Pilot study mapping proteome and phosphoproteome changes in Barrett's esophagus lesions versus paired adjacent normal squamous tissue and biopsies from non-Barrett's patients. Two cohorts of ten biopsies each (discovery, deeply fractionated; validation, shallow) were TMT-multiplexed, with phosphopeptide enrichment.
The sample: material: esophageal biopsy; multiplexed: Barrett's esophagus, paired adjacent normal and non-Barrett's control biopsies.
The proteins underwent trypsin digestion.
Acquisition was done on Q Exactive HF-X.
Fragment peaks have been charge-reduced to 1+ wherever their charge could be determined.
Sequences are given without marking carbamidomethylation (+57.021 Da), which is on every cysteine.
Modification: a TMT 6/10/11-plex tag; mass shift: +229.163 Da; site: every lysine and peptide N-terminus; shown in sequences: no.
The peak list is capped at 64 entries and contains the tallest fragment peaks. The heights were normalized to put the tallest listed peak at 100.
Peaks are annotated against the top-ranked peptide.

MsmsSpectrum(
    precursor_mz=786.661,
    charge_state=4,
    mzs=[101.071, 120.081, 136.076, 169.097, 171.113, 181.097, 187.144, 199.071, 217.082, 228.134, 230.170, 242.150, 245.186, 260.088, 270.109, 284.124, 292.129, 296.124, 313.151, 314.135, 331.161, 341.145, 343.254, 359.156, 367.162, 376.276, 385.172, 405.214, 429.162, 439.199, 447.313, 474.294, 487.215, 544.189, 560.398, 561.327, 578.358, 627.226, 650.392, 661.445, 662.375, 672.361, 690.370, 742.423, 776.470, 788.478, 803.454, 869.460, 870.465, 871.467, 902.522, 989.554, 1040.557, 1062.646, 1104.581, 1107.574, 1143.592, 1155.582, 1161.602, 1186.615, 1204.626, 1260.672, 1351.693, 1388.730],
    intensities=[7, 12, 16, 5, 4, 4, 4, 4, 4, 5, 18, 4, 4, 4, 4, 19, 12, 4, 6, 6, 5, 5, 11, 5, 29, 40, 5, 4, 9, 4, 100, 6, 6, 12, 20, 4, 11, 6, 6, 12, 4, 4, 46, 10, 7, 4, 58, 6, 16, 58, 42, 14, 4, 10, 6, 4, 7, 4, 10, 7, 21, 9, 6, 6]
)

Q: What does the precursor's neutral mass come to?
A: The value is 3142.615 Da, the product of (m/z − 1.00728) and 4.

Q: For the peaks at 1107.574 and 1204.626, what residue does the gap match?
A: Spacing 97.052 -> proline (P), residue mass 97.053.

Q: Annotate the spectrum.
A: {"y(1) +K": 376.276, "y(2) +A": 447.313, "y(3) +I": 560.398, "y(4) +T": 661.445, "y(5) +D": 776.470, "y(8) +TDD": 1107.574, "y(9) +P": 1204.626, "y(10) +F": 1351.693, "b(1) +L": 343.254, "b(2) +M": 474.294, "b(3) +S": 561.327, "b(4) +E": 690.370, "b(5) +L": 803.454, "b(6) +V": 902.522, "b(7) +S": 989.554, "b(8) +N[Deamidated]": 1104.581, "b(9) +G": 1161.602, "b(10) +V": 1260.672, "b(11) +Q": 1388.730, "y(9)-18": 1186.615, "b(4)-18": 672.361, "b(9)-18": 1143.592, "a(4)": 662.375, "int(SE-18)": 199.071, "int(SE)": 217.082, "int(VQ)": 228.134, "int(QI)": 242.150, "int(SN[Deamidated]G)": 260.088, "int(YQ)": 292.129, "int(PTD-18)": 296.124, "int(PTD)": 314.135, "int(VSN[Deamidated]G)": 359.156, "int(QIY)": 405.214, "int(PTDD)": 429.162, "int(YQF)": 439.199, "int(PTDDD)": 544.189, "imm Q": 101.071, "imm F": 120.081, "imm Y": 136.076, "whole tag": 230.170}

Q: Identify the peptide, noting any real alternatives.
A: LMSELVSN[Deamidated]GVQIYQFPTDDDTIAK (high, 99%)